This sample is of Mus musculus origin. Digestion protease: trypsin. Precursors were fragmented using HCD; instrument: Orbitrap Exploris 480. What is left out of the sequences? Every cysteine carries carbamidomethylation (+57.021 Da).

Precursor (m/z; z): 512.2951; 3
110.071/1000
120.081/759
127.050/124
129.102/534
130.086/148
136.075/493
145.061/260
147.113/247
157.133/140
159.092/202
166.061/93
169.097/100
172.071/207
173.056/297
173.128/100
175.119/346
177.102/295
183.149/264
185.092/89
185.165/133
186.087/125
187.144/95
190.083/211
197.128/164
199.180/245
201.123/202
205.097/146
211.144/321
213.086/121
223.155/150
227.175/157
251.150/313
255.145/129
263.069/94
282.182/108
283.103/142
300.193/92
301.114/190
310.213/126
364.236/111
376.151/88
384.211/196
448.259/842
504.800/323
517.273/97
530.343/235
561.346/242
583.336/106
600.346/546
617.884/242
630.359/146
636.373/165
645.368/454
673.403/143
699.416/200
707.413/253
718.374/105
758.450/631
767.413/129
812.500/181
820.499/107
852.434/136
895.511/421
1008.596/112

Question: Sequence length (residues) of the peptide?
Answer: 13 residues in total.

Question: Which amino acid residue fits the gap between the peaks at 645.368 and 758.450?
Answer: Delta = 113.082; match: leucine or isoleucine (L/I) (residue mass 113.084).

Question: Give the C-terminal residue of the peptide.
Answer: Lysine, written K.

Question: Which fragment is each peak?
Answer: 147.113: y1, 530.343: y4, 645.368: y5, 758.450: y6, 895.511: y7, 448.259: y7++, 1008.596: y8, 504.800: y8++, 561.346: y9++, 617.884: y10++, 173.056: b2, 301.114: b3, 129.102: y1-H2O, 130.086: y1-NH3, 673.403: y11-NH3++, 283.103: b3-H2O, 145.061: a2, 364.236: internal LIH, 110.071: H immonium

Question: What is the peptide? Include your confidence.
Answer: {"DGQLLIHLDLNRK": "99%"}

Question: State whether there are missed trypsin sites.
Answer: Number missed: 1, directly after R12.

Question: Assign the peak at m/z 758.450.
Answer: Peak at m/z 758.450, assigned y6: the last 6 residues (LDLNRK), charge 1+.